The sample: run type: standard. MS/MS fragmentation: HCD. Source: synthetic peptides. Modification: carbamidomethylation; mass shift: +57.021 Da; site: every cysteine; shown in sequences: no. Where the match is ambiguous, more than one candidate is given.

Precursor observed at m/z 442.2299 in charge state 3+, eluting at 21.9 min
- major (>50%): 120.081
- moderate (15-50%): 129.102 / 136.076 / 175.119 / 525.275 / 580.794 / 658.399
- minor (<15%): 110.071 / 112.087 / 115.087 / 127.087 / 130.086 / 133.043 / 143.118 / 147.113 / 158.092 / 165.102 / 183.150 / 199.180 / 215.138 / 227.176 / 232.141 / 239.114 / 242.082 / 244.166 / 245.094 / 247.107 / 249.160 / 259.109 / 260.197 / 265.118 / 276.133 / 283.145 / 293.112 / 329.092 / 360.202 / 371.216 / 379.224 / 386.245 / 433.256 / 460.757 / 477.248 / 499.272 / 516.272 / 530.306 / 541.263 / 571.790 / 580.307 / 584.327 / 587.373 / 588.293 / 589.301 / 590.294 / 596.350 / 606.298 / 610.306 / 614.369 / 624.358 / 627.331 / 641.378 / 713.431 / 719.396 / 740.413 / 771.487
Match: FQEYLQRQGR - 99%
Error: -0.4 ppm | Matched intensity: 55% | Measured neutral mass: 1323.668 Da
Peak labels:
imm. R-17: 112.087
imm. F: 120.081
imm. Y: 136.076
y1-17: 158.092
y1: 175.119
y2: 232.141
b2-17: 259.109
EY-28 internal: 265.118
b2: 276.133
EY internal: 293.112
y3: 360.202
y6^2+: 379.224
y7^2+: 460.757
y4-17: 499.272
y8-18^2+: 516.272
y8^2+: 525.275
y9-18^2+: 580.307
y9-17^2+: 580.794
y9^2+: 589.301
y5-17: 627.331
y6-17: 740.413